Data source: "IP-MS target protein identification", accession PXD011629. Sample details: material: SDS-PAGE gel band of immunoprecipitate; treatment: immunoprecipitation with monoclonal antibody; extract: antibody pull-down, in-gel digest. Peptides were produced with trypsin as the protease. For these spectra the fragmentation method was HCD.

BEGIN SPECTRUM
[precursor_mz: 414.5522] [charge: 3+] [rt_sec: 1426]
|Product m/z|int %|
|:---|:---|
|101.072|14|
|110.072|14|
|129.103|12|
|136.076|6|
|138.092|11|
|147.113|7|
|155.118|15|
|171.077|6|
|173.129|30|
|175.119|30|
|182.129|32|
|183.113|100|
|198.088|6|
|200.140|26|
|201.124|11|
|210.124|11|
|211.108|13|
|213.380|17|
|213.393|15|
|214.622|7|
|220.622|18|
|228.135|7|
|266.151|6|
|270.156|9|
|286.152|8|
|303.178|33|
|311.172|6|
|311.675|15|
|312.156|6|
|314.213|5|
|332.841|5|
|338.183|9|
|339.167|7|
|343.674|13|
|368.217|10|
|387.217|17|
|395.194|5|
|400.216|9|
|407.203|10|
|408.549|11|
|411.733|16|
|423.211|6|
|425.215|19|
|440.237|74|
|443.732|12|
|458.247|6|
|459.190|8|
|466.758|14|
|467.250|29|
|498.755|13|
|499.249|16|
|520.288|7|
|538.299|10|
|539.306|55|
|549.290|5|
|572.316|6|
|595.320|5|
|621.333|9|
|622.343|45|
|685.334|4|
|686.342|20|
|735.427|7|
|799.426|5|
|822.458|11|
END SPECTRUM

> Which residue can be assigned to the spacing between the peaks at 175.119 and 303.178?
Peak-to-peak difference 128.059; matches glutamine (Q), residue mass 128.059.

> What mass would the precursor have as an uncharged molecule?
1240.635 Da, obtained as 3 × (m/z − 1.00728).

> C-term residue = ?
Arginine, symbol R.

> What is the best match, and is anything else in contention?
{"QVQSLM(+15.99)VHQR": 0.99}

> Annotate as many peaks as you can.
175.119 y1 +R; 303.178 y2 +Q; 440.237 y3 +H; 220.622 y3²⁺; 539.306 y4 +V; 270.156 y4²⁺; 686.342 y5 +M(+15.99); 343.674 y5²⁺; 799.426 y6 +L; 400.216 y6²⁺; 443.732 y7²⁺ +S; 228.135 b2 +QV; 286.152 y2-NH3; 423.211 y3-NH3; 622.343 y5-CH4SO; 311.675 y5-CH4SO²⁺; 735.427 y6-CH4SO; 368.217 y6-CH4SO²⁺; 822.458 y7-CH4SO; 411.733 y7-CH4SO²⁺; 498.755 y8-H2O²⁺; 499.249 y8-NH3²⁺; 210.124 b2-H2O; 211.108 b2-NH3; 338.183 b3-H2O; 339.167 b3-NH3; 425.215 b4-H2O; 538.299 b5-H2O; 685.334 b6-H2O; 101.072 a1; 200.140 a2; 408.549 p-H2O³⁺; 173.129 int(SL-CO); 183.113 int(SL-H2O); 201.124 int(SL); 110.072 immonium H

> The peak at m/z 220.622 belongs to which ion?
m/z 220.622 is assigned as y3²⁺, that is, the last 3 residues (HQR), charge 2+.

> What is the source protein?
SWI/SNF-related matrix-associated actin-dependent regulator of chromatin subfamily E member 1 (SMARCE1, Q969G3, Homo sapiens), residues 230 to 239 (not unique: other genes encoding it, 1).

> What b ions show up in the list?
b2.

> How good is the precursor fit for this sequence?
Calculated m/z: 414.5522; error: +0.1 ppm.